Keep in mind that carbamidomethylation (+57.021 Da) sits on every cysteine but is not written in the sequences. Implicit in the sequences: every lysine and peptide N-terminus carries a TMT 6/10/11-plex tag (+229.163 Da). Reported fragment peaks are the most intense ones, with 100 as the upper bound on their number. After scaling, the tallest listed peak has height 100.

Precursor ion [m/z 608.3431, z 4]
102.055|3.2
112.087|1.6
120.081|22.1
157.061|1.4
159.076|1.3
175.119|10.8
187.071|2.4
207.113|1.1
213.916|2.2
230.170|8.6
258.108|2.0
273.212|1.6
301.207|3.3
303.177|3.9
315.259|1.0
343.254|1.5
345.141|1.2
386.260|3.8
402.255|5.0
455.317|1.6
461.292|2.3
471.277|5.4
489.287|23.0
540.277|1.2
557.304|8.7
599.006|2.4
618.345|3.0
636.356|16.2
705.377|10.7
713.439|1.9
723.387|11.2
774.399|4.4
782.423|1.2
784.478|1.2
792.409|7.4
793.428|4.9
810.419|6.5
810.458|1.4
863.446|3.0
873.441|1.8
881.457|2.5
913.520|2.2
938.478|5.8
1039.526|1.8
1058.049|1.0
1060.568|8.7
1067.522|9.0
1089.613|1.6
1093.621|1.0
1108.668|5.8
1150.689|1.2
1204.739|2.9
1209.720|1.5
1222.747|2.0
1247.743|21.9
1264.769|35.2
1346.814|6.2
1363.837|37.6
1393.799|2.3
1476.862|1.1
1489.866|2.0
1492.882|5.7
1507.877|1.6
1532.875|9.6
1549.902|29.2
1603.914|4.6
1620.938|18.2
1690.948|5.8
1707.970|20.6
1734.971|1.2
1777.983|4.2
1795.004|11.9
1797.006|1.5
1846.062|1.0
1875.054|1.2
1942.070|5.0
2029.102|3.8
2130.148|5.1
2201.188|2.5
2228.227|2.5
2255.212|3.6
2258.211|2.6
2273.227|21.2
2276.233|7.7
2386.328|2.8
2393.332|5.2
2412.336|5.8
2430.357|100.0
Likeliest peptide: ATSFSSAGEVPKPRPPSTR 99%
Mods: only the fixed ones; Formula: C101[13C]8H178N28[15N]2O32; Calculated mass: 2429.3433 Da; Precursor error: +0.0 ppm; From protein: Zinc finger protein 185 (ZNF185, O15231); Organism: Homo sapiens; Precursor neutral mass: 2429.343 Da
Fragment matches:
immonium E: 102.055
immonium R-NH3: 112.087
immonium F: 120.081
int. SA: 159.076
y1: 175.119
int. GE: 187.071
whole tag: 230.170
int. AGE: 258.108
a1: 273.212
b1: 301.207
int. SAGE: 345.141
b2: 402.255
int. PK: 455.317
a3: 461.292
b3-H2O: 471.277
b3: 489.287
y5-NH3: 540.277
y5: 557.304
y15(3+): 599.006
b4-H2O: 618.345
b4: 636.356
b5-H2O: 705.377
b5: 723.387
a6: 782.423
b6-H2O: 792.409
y7-NH3: 793.428
b6: 810.419
y7: 810.458
b7-H2O: 863.446
b7: 881.457
b8: 938.478
a9: 1039.526
b9: 1067.522
y8-NH3: 1150.689
y9-NH3: 1247.743
y9: 1264.769
y10-NH3: 1346.814
y10: 1363.837
y11: 1492.882
y12-NH3: 1532.875
y12: 1549.902
y13-NH3: 1603.914
y13: 1620.938
y14-NH3: 1690.948
y14: 1707.970
y15-NH3: 1777.983
y15: 1795.004
y16: 1942.070
y17: 2029.102
y18: 2130.148
parent: 2430.357

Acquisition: Taxon: Homo sapiens. Recorded for this sample: material: esophageal biopsy; multiplexed: Barrett's esophagus, paired adjacent normal and non-Barrett's control biopsies. The proteins were cleaved with trypsin. Run on Q Exactive HF-X. Multiply charged fragments may be listed at their singly charged m/z, since the data were charge-deconvoluted.